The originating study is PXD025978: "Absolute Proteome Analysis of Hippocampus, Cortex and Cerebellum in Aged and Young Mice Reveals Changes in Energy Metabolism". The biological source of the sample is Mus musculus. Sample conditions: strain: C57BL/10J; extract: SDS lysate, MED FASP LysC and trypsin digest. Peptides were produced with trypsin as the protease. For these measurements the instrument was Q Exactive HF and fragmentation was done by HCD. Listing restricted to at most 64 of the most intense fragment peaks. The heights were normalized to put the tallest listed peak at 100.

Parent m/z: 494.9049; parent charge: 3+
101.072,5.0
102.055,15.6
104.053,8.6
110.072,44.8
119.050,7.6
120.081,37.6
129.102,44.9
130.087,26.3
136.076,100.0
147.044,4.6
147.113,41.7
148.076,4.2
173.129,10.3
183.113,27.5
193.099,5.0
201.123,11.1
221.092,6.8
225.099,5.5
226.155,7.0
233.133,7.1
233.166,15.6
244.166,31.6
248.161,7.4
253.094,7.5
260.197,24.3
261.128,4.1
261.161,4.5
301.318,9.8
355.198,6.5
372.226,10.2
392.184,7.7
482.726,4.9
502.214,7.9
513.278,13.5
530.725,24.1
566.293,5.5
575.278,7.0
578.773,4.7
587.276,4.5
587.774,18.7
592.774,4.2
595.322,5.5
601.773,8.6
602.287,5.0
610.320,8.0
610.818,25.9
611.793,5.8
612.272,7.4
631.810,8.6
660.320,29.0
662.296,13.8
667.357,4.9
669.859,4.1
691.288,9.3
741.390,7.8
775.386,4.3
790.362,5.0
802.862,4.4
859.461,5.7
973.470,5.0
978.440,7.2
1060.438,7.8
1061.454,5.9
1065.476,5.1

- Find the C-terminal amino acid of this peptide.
  Residue: lysine (K).

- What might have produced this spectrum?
  YGMFRQGMHDLK 99%

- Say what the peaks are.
  136.076 -> imm(Y), 129.102 -> y(1)-H2O, 110.072 -> imm(H), 147.113 -> y(1), 120.081 -> imm(F), 660.320 -> y(11)²⁺, 130.087 -> y(1)-NH3, 260.197 -> y(2), 631.810 -> y(10)²⁺, 104.053 -> imm(M), 392.184 -> b(6)²⁺, 253.094 -> int(HD), 221.092 -> b(2), 225.099 -> int(HD-CO), 566.293 -> y(9)²⁺, 101.072 -> imm(Q), 193.099 -> a(2)

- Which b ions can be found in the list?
  b2 and b6.

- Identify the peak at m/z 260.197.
  m/z 260.197: y(2), the last 2 residues (LK), charge 1+.

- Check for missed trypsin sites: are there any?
  missed=1; after R5.